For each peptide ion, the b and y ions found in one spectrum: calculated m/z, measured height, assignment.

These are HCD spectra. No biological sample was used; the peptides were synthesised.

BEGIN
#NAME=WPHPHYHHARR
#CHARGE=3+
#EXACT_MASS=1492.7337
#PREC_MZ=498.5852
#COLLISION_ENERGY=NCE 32
175.119 Th / 9 [y1]
270.162 Th / 4 [y4^2+]
284.139 Th / 2 [b2]
338.691 Th / 2 [y5^2+]
402.257 Th / 2 [y3]
420.223 Th / 5 [y6^2+]
421.198 Th / 4 [b3]
488.752 Th / 17 [y7^2+]
537.279 Th / 100 [y8^2+]
539.316 Th / 2 [y4]
605.808 Th / 18 [y9^2+]
654.334 Th / 18 [y10^2+]
676.375 Th / 1 [y5]
839.438 Th / 1 [y6]
END

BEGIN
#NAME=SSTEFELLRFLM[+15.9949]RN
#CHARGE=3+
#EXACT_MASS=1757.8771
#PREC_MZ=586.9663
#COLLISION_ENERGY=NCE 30
133.061 Th / 9 [y1]
175.071 Th / 17 [b2]
405.162 Th / 2 [b4]
426.729 Th / 3 [y6^2+]
483.271 Th / 10 [y7^2+]
539.813 Th / 15 [y8^2+]
604.334 Th / 34 [y9^2+]
677.869 Th / 100 [y10^2+]
742.390 Th / 68 [y11^2+]
792.914 Th / 73 [y12^2+]
836.430 Th / 13 [y13^2+]
END

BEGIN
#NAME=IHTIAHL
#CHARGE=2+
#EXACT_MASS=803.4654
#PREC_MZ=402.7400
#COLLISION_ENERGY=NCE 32
132.102 Th / 12 [y1]
251.150 Th / 100 [b2]
269.161 Th / 98 [y2]
337.193 Th / 84 [b6^2+]
340.198 Th / 42 [y3]
346.198 Th / 78 [y6^2+]
352.198 Th / 14 [b3]
536.319 Th / 21 [b5]
554.330 Th / 53 [y5]
691.389 Th / 11 [y6]
END

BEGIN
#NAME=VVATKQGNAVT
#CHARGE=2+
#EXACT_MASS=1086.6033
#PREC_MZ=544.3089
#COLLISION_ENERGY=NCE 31
120.066 Th / 32 [y1]
199.144 Th / 100 [b2]
219.134 Th / 14 [y2]
270.181 Th / 15 [b3]
371.229 Th / 9 [b4]
399.727 Th / 7 [b8^2+]
717.389 Th / 14 [y7]
798.447 Th / 12 [b8]
818.437 Th / 22 [y8]
869.484 Th / 52 [b9]
889.474 Th / 95 [y9]
988.542 Th / 9 [y10]
END

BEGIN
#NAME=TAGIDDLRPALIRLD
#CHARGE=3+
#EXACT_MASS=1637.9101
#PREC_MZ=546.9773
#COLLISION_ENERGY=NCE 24
173.092 Th / 25 [b2]
230.114 Th / 7 [b3]
315.203 Th / 5 [y5^2+]
343.198 Th / 3 [b4]
533.840 Th / 14 [y9^2+]
591.354 Th / 4 [y10^2+]
648.867 Th / 28 [y11^2+]
705.409 Th / 6 [y12^2+]
733.920 Th / 100 [y13^2+]
769.438 Th / 9 [y14^2+]
END

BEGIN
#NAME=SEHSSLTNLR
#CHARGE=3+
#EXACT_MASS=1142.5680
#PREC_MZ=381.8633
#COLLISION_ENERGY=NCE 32
175.119 Th / 48 [y1]
217.082 Th / 4 [b2]
288.203 Th / 44 [y2]
354.141 Th / 35 [b3]
371.672 Th / 3 [b7^2+]
402.246 Th / 100 [y3]
441.173 Th / 18 [b4]
503.294 Th / 96 [y4]
528.205 Th / 23 [b5]
616.378 Th / 4 [y5]
641.289 Th / 6 [b6]
END

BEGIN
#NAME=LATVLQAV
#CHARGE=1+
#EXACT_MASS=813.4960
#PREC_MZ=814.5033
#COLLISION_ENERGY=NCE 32
118.086 Th / 21 [y1]
185.128 Th / 37 [b2]
286.176 Th / 89 [b3]
317.182 Th / 28 [y3]
385.245 Th / 100 [b4]
498.329 Th / 45 [b5]
626.387 Th / 16 [b6]
697.424 Th / 20 [b7]
END

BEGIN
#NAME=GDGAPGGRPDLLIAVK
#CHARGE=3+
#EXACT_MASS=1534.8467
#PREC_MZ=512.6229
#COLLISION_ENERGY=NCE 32
147.113 Th / 9 [y1]
173.056 Th / 10 [b2]
230.077 Th / 27 [b3]
246.181 Th / 7 [y2]
301.114 Th / 9 [b4]
317.218 Th / 6 [y3]
430.302 Th / 2 [y4]
541.340 Th / 1 [y10^2+]
569.851 Th / 8 [y11^2+]
618.377 Th / 100 [y12^2+]
653.896 Th / 2 [y13^2+]
656.471 Th / 2 [y6]
682.406 Th / 10 [y14^2+]
END

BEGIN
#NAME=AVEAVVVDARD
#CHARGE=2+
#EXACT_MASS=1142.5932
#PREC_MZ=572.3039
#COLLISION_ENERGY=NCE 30
171.113 Th / 58 [b2]
300.155 Th / 45 [b3]
337.677 Th / 3 [y6^2+]
361.183 Th / 39 [y3]
371.193 Th / 52 [b4]
470.261 Th / 19 [b5]
476.210 Th / 26 [y4]
569.329 Th / 6 [b6]
575.278 Th / 53 [y5]
674.347 Th / 100 [y6]
773.415 Th / 51 [y7]
844.452 Th / 44 [y8]
973.495 Th / 54 [y9]
END

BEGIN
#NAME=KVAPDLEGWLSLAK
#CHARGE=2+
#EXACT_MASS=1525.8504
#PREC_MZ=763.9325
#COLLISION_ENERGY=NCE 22
147.113 Th / 8 [y1]
218.150 Th / 8 [y2]
228.171 Th / 16 [b2]
299.208 Th / 63 [b3]
331.234 Th / 7 [y3]
418.266 Th / 7 [y4]
511.287 Th / 16 [b5]
614.832 Th / 31 [y11^2+]
624.372 Th / 6 [b6]
650.351 Th / 80 [y12^2+]
655.361 Th / 5 [b12^2+]
690.880 Th / 6 [b13^2+]
699.885 Th / 7 [y13^2+]
753.414 Th / 10 [b7]
774.451 Th / 26 [y7]
903.493 Th / 9 [y8]
1016.578 Th / 20 [y9]
1109.599 Th / 6 [b10]
1228.657 Th / 100 [y11]
1299.694 Th / 77 [y12]
1309.715 Th / 6 [b12]
1380.752 Th / 9 [b13]
1398.763 Th / 31 [y13]
END

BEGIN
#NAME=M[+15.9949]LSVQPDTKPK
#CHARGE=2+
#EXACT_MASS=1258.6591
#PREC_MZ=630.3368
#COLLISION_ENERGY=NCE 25
147.113 Th / 2 [y1]
244.166 Th / 33 [y2]
261.127 Th / 69 [b2]
348.159 Th / 23 [b3]
372.261 Th / 6 [y3]
447.227 Th / 8 [b4]
456.761 Th / 2 [y8^2+]
473.308 Th / 20 [y4]
500.277 Th / 16 [y9^2+]
556.819 Th / 2 [y10^2+]
557.284 Th / 7 [b10^2+]
575.286 Th / 32 [b5]
588.335 Th / 2 [y5]
685.388 Th / 100 [y6]
787.365 Th / 6 [b7]
813.446 Th / 31 [y7]
888.413 Th / 3 [b8]
912.515 Th / 27 [y8]
999.547 Th / 57 [y9]
1016.508 Th / 7 [b9]
1112.631 Th / 3 [y10]
END

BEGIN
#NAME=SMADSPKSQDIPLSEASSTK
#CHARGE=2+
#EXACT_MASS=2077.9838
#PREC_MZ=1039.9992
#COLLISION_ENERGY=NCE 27
794.415 Th / 60 [y15^2+]
837.931 Th / 60 [y16^2+]
919.473 Th / 100 [y9]
1032.557 Th / 40 [y10]
1047.441 Th / 40 [b10]
1160.525 Th / 60 [b11]
END